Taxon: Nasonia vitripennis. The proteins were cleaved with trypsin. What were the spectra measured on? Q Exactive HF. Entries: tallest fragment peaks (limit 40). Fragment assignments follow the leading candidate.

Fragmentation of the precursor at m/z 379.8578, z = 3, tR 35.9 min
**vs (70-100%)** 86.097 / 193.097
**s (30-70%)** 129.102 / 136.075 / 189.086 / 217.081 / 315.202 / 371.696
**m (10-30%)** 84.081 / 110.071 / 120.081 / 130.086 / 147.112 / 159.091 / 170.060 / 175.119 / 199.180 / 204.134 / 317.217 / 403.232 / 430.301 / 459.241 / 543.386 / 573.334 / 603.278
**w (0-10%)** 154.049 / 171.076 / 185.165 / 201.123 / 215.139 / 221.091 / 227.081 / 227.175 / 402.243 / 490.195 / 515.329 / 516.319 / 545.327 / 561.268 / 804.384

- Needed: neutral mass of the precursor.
  1136.552 Da, where the mass equals 3 times (m/z − 1.00728).

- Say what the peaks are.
  y1 +K (147.112) | y3 +PA (315.202) | y5 +MD (561.268) | y7 +DK (804.384) | y8++ +L (459.241) | b2 +GY (221.091) | y1-H2O (129.102) | y1-NH3 (130.086) | y2-NH3 (201.123) | a2 (193.097) | internal-DKMD (490.195) | immonium K-NH3 (84.081) | immonium L/I (86.097) | immonium Y (136.075)

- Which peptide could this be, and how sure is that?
  GYLDKMDPAK (confidence 0.99)